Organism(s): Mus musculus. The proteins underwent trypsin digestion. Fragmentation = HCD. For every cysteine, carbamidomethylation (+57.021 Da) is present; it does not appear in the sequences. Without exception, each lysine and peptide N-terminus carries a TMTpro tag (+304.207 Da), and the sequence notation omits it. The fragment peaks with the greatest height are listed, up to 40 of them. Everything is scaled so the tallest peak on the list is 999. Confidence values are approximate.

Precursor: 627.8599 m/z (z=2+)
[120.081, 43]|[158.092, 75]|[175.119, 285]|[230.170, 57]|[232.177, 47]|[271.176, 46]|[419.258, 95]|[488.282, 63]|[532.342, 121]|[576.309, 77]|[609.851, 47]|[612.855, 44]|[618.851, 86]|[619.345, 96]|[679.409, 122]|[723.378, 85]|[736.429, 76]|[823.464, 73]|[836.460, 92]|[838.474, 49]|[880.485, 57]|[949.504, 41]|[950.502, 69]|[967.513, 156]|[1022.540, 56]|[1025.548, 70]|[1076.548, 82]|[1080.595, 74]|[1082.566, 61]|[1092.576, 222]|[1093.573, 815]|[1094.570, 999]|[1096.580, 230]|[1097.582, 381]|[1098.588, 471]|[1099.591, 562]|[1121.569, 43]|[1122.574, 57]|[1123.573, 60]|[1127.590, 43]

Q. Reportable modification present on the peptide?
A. None to report.

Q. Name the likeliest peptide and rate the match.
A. NLFGSGSLR
ID confidence: 0.99
Other candidates: none

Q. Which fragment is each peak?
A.
120.08	Imm-F
158.09	y1-NH3
175.12	y1
271.18	y2-NH3
419.26	b1
532.34	b2
576.31	y6
618.85	parent-H2O++
619.35	parent-NH3++
679.41	b3
723.38	y7
736.43	b4
823.46	b5
836.46	y8
880.49	b6
949.50	b7-H2O
967.51	b7
1080.60	b8

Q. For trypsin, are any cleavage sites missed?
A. None present.

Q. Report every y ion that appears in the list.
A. y1, y6, y7 and y8.

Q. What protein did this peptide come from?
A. Kinesin-like protein KIF1A (Kif1a, P33173), residues 1311 to 1319.

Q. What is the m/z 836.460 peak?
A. m/z 836.460, ion y8, the last 8 residues (LFGSGSLR), charge 1+.